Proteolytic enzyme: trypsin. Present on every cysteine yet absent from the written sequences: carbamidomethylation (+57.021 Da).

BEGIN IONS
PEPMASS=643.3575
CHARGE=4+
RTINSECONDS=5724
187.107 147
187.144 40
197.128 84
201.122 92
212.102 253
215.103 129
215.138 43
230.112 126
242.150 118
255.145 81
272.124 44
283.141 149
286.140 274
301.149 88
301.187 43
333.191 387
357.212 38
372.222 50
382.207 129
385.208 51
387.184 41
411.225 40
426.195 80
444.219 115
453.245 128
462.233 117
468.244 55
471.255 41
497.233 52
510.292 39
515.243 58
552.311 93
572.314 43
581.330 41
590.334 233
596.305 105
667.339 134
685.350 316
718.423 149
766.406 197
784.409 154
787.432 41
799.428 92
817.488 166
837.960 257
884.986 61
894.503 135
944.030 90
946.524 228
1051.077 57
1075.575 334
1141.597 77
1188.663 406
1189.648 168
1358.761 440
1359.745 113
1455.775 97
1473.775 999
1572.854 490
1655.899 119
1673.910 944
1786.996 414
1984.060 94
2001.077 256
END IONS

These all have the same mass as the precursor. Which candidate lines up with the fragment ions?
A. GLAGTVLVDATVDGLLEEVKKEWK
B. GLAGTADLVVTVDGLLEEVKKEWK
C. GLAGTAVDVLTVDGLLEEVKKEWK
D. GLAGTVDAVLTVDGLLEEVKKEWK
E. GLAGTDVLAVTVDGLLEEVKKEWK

The peptide is GLAGTAVDVLTVDGLLEEVKKEWK (C).

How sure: 99%
Annotated peaks:
- 187.11: int(VD-CO)
- 187.14: int(LT-CO)
- 197.13: int(LT-H2O)
- 201.12: int(TV)
- 212.10: int(AGT-H2O)
- 215.10: int(VD)
- 215.14: int(LT)
- 230.11: int(AGT)
- 242.15: b3+
- 272.12: int(VDG)
- 286.14: int(AVD)
- 301.15: int(AGTA)
- 333.19: y2+
- 357.21: int(EVK)
- 382.21: b5-H2O+
- 385.21: int(AVDV)
- 387.18: int(TAVD)
- 444.22: y3-H2O+
- 453.25: b6-H2O+
- 462.23: y3+
- 471.26: b6+
- 552.31: b7-H2O+
- 572.31: y4-H2O+
- 590.33: y4+
- 667.34: b8-H2O+
- 685.35: b8+
- 718.42: y5+
- 766.41: b9-H2O+
- 784.41: b9+
- 817.49: y6+
- 884.99: y15-H2O++
- 946.52: y7+
- 1075.58: y8+
- 1188.66: y9+
- 1358.76: y11+
- 1455.78: y12-H2O+
- 1473.78: y12+
- 1572.85: y13+
- 1655.90: y14-H2O+
- 1673.91: y14+
- 1787.00: y15+
- 1984.06: y17-NH3+
- 2001.08: y17+